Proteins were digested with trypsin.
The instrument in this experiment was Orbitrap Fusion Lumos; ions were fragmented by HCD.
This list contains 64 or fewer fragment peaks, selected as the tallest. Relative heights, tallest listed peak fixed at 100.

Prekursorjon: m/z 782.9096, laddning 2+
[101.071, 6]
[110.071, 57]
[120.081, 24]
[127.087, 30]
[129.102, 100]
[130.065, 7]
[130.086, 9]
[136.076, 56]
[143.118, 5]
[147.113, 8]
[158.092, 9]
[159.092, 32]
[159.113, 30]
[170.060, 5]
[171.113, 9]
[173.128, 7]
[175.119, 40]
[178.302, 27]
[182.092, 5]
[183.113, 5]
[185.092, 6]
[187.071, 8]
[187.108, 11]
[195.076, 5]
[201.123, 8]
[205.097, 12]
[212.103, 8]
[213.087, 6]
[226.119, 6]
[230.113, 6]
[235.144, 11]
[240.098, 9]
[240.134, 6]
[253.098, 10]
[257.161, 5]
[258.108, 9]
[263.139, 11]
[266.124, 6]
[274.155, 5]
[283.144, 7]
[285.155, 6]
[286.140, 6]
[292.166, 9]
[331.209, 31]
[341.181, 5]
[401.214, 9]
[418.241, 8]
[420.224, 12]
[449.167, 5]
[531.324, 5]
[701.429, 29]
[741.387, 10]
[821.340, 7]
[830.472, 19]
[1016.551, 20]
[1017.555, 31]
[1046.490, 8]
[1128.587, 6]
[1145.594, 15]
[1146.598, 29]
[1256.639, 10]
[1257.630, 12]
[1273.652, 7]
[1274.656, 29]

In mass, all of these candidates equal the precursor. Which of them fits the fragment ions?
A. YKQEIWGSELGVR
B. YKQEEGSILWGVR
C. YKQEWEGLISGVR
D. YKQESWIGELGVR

Best fit: C
Match counts for b and y ions: 7 for A, 8 for B, 11 for C and 7 for D.

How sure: probable
Peak labels: 136.08 (imm Y), 175.12 (y1), 159.09 (imm W), 331.21 (y3), 701.43 (y7), 1016.55 (y9), 830.47 (y8), 1145.59 (y10), 420.22 (b3), 158.09 (y1-17), 292.17 (b2), 401.21 (y4-17), 418.24 (y4), 1273.65 (y11), 101.07 (imm Q), 531.32 (y5), 274.16 (b2-18), 257.16 (y2-17)